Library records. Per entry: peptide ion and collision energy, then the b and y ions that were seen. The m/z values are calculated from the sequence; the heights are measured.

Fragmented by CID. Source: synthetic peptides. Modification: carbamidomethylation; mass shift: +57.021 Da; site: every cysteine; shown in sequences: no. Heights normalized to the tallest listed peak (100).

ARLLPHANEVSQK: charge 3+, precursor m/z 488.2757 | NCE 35
138.089 : 1 y2++
147.113 : 6 y1
171.118 : 1 b3++
228.146 : 5 b2
231.140 : 1 y4++
275.171 : 4 y2
276.187 : 11 b5++
295.661 : 1 y5++
341.230 : 5 b3
344.716 : 100 b6++
352.682 : 2 y6++
362.203 : 15 y3
380.235 : 33 b7++
388.201 : 5 y7++
437.256 : 45 b8++
454.314 : 70 b4
456.730 : 16 y8++
461.272 : 31 y4
501.778 : 70 b9++
505.257 : 13 y9++
551.312 : 92 b10++
551.366 : 92 b5
561.799 : 4 y10++
590.314 : 16 y5
594.828 : 33 b11++
618.341 : 7 y11++
658.857 : 24 b12++
688.425 : 23 b6
696.391 : 1 y12++
704.357 : 51 y6
759.462 : 11 b7
775.394 : 77 y7
873.505 : 1 b8
912.453 : 4 y8
1002.548 : 2 b9
1009.506 : 1 y9
1101.616 : 1 b10
1122.590 : 1 y10
1188.648 : 1 b11

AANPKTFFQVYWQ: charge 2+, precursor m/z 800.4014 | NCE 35
257.124 : 1 b3
333.156 : 31 y2
354.177 : 1 b4
439.232 : 1 b8++
482.272 : 2 b5
496.219 : 29 y3
503.261 : 3 b9++
552.795 : 15 b10++
583.320 : 3 b6
595.287 : 11 y4
634.327 : 28 b11++
672.343 : 24 y10++
723.346 : 11 y5
727.367 : 100 b12++
729.364 : 16 y11++
730.388 : 9 b7
764.883 : 1 y12++
870.414 : 7 y6
877.457 : 13 b8
1005.515 : 19 b9
1017.483 : 2 y7
1104.584 : 82 b10
1118.531 : 2 y8
1246.625 : 1 y9
1267.647 : 86 b11
1343.678 : 6 y10
1453.726 : 22 b12
1457.721 : 1 y11

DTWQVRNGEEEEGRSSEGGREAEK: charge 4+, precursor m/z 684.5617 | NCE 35
217.082 : 3 b2
230.457 : 1 y6+++
276.155 : 1 y2
321.489 : 1 y9+++
345.182 : 1 y6++
347.193 : 2 y3
350.500 : 1 y10+++
373.693 : 24 y7++
402.534 : 1 y11+++
403.161 : 2 b3
421.541 : 10 y12+++
438.215 : 1 y8++
464.555 : 8 y13+++
476.235 : 1 y4
479.230 : 1 b8++
507.569 : 16 y14+++
525.247 : 2 y10++
531.220 : 4 b4
543.752 : 1 b9++
550.584 : 18 y15+++
562.920 : 1 b14+++
603.297 : 1 y11++
608.273 : 2 b10++
612.605 : 6 y17+++
620.942 : 1 b16+++
630.288 : 2 b5
631.808 : 27 y12++
632.336 : 27 y5
650.619 : 4 y18+++
672.794 : 4 b11++
689.358 : 2 y6
701.970 : 1 b19+++
735.676 : 100 y20+++
746.379 : 6 y7
754.004 : 3 b20+++
760.850 : 15 y14++
765.826 : 1 b13++
786.389 : 7 b6
797.018 : 6 b21+++
820.697 : 5 b22+++
825.372 : 49 y15++
875.422 : 1 y8
887.393 : 5 b15++
889.893 : 4 y16++
900.432 : 3 b7
918.404 : 6 y17++
930.909 : 1 b16++
957.454 : 3 b8
962.454 : 2 y9
975.425 : 10 y18++
995.430 : 33 b17++
1023.941 : 1 b18++
1049.486 : 1 y10
1052.452 : 1 b19++
1053.476 : 1 y19++
1086.496 : 8 b9
1130.502 : 1 b20++
1205.587 : 1 y11
1215.539 : 2 b10
1230.542 : 1 b22++
1262.608 : 1 y12
1310.603 : 1 y23++
1344.582 : 1 b11
1473.624 : 1 b12

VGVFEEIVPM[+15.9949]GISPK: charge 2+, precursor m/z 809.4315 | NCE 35
244.166 : 1 y2
256.166 : 1 b3
331.198 : 7 y3
373.199 : 1 y7++
403.234 : 1 b4
422.733 : 1 y8++
444.282 : 1 y4
479.276 : 1 y9++
501.303 : 2 y5
532.277 : 2 b5
543.797 : 1 y10++
608.318 : 1 y11++
648.339 : 1 y6
661.319 : 6 b6
681.852 : 6 y12++
731.387 : 1 y13++
745.391 : 100 y7
759.897 : 1 y14++
774.403 : 30 b7
844.460 : 37 y8
873.472 : 47 b8
957.544 : 16 y9
970.524 : 1 b9
1086.586 : 13 y10
1117.560 : 2 b10
1174.581 : 1 b11
1215.629 : 7 y11
1287.665 : 12 b12
1362.697 : 2 y12
1374.697 : 3 b13
1461.766 : 1 y13
1471.750 : 1 b14
1518.787 : 1 y14

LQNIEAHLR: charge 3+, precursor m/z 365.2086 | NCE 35
175.119 : 2 y1
213.135 : 4 y3++
242.150 : 25 b2
248.653 : 20 y4++
288.203 : 5 y2
313.174 : 3 y5++
356.193 : 9 b3
369.716 : 2 y6++
403.711 : 1 b7++
425.262 : 5 y3
426.738 : 100 y7++
460.253 : 1 b8++
469.277 : 2 b4
490.767 : 23 y8++
496.299 : 13 y4
598.320 : 2 b5
625.342 : 19 y5
669.357 : 1 b6
738.426 : 1 y6
806.416 : 1 b7
852.469 : 1 y7

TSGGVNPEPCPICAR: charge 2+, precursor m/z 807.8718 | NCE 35
246.108 : 2 b3
246.156 : 2 y2
303.130 : 1 b4
402.198 : 7 b5
406.187 : 9 y3
437.207 : 5 y7++
501.728 : 2 y8++
516.241 : 16 b6
519.271 : 1 y4
550.255 : 8 y9++
607.276 : 19 y10++
613.294 : 12 b7
616.324 : 24 y5
685.321 : 2 y12++
713.832 : 23 y13++
742.337 : 28 b8
776.354 : 13 y6
839.389 : 1 b9
873.407 : 78 y7
999.420 : 10 b10
1002.450 : 5 y8
1096.473 : 2 b11
1099.502 : 100 y9
1209.557 : 7 b12
1213.545 : 40 y10
1312.614 : 1 y11
1369.588 : 2 b13
1369.635 : 2 y12
1426.657 : 1 y13
1440.625 : 4 b14

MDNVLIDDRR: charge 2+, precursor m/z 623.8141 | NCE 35
175.119 : 1 y1
247.075 : 1 b2
331.220 : 48 y2
361.118 : 9 b3
394.225 : 5 y6++
443.759 : 6 y7++
446.247 : 14 y3
460.186 : 10 b4
500.780 : 100 y8++
558.294 : 3 y9++
561.274 : 6 y4
573.270 : 12 b5
674.358 : 3 y5
686.354 : 9 b6
787.442 : 3 y6
801.381 : 5 b7
886.510 : 1 y7
916.408 : 14 b8
1000.553 : 1 y8
1072.509 : 6 b9
1115.580 : 1 y9